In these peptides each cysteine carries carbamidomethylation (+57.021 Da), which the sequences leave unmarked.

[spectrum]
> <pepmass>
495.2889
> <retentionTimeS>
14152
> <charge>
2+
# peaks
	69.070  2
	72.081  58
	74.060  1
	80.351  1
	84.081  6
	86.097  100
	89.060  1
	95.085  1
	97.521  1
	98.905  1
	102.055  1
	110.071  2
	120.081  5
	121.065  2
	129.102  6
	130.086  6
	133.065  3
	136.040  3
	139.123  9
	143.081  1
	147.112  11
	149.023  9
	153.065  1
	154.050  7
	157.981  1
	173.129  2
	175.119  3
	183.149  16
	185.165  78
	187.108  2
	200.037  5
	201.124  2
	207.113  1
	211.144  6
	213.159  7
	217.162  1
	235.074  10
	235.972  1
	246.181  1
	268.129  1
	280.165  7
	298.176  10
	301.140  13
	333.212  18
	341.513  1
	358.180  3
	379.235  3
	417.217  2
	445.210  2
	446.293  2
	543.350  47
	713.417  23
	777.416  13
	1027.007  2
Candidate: VISM(+15.99)PISVK [99%]
Mods: oxidation on M4; Molecular formula: C44H80N10O13S; Monoisotopic mass: 988.5627 Da; Precursor mass error: +0.5 ppm; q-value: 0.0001; Precursor neutral mass: 988.563 Da; Order not shown by the fragments: V1-I2, S3-M4
Identified fragments: y_1 = 147.11, y_2 = 246.18, y_3 = 333.21, y_4 = 446.29, y_5 = 543.35, y_7 = 777.42, b_2 = 213.16, y_1-18 = 129.10, y_1-17 = 130.09, y_7-64 = 713.42, a_2 = 185.17, int IS-28 = 173.13, int PI-28 = 183.15, int SV = 187.11, int IS = 201.12, int PI = 211.14, int SM(+15.99) = 235.07, int PIS-18 = 280.17, int PIS = 298.18, int M(+15.99)PI = 358.18, int ISM(+15.99)P = 445.21, imm V = 72.08, imm K-17 = 84.08, imm L/I = 86.10

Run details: organism=Schistosoma mansoni. The sample: material: male head; time: adult, 45 days after mouse infection; sex: male. The digest was prepared with trypsin.